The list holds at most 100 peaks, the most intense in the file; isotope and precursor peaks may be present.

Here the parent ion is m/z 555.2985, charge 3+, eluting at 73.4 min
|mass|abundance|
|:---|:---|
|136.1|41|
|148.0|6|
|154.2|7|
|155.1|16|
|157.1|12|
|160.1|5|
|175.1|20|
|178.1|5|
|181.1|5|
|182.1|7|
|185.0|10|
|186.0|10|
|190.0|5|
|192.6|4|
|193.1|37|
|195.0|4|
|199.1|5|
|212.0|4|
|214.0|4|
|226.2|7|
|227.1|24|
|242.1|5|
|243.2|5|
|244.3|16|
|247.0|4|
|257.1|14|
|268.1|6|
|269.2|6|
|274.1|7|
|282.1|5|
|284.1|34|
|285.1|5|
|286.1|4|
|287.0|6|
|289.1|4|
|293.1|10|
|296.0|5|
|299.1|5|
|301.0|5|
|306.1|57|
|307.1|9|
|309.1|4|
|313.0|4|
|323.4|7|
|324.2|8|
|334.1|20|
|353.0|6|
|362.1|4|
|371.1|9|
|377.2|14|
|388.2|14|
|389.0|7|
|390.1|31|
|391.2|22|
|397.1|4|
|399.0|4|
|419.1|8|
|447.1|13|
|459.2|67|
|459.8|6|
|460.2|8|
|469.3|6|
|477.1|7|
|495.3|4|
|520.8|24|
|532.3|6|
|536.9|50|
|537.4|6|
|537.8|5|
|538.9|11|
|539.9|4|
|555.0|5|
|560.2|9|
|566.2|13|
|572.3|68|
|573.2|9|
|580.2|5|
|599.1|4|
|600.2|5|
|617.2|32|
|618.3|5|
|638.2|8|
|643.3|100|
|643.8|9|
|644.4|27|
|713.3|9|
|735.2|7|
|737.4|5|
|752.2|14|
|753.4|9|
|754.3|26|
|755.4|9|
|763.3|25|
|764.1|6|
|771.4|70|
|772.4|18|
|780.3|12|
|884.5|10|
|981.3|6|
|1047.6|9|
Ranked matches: {"(cam)-YLGPEYLQAIANVR": "70%"}
Measured neutral mass: 1662.874 Da
Peak assignments: 643.3: y6, 771.4: y7, 572.3: y5, 459.2: y4, 306.1: a2, 136.1: imm. Y, 193.1: a1, 617.2: b5, 754.3: y7-NH3, 175.1: y1, 334.1: b2, 772.4: y7 isotope, 388.2: y3, 257.1: y2-NH3, 447.1: b7++, 780.3: b6, 157.1: y1-H2O, 884.5: y8, 713.3: y13-H2O++, 573.2: y5 isotope, 755.4: y7-NH3 isotope, 1047.6: y9, 274.1: y2, 618.3: b5 isotope

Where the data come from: The proteins had been digested by trypsin. Precursor fragmentation: HCD. Fragment masses are of low resolution, good to about 0.5 m/z.